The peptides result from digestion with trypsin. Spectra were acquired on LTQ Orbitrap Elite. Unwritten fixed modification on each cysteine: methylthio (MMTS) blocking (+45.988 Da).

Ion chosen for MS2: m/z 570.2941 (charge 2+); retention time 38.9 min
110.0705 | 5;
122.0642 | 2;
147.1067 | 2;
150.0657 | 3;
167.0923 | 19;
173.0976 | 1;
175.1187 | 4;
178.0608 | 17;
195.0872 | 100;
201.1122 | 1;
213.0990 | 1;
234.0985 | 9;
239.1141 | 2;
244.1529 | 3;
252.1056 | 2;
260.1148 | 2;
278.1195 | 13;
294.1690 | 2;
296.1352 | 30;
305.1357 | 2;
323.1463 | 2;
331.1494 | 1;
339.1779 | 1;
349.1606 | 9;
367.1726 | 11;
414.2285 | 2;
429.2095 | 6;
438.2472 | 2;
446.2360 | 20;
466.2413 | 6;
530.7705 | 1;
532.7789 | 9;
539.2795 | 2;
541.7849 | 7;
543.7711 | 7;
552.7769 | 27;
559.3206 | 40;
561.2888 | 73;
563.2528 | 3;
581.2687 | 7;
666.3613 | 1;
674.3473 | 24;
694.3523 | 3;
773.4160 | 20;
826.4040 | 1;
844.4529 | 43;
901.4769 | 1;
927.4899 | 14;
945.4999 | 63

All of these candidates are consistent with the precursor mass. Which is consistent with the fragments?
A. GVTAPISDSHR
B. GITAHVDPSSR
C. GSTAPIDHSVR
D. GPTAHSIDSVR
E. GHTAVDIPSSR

Result: E, GHTAVDIPSSR. b and y ions matched to peaks: 2 for A, 4 for B, 2 for C, 2 for D and 14 for E.

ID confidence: secure
Ions assigned: immonium H = 110.0705, a2 = 167.0923, y1 = 175.1187, b2 = 195.0872, int(HT) = 239.1141, b3 = 296.1352, a4 = 339.1779, b4-H2O = 349.1606, b4 = 367.1726, y4-NH3 = 429.2095, a5 = 438.2472, y4 = 446.2360, b5 = 466.2413, y10-H2O^2+ = 532.7789, y10^2+ = 541.7849, y5 = 559.3206, precursor-H2O^2+ = 561.2888, b6-H2O = 563.2528, b6 = 581.2687, a7 = 666.3613, y6 = 674.3473, b7 = 694.3523, y7 = 773.4160, y8 = 844.4529, y9-H2O = 927.4899, y9 = 945.4999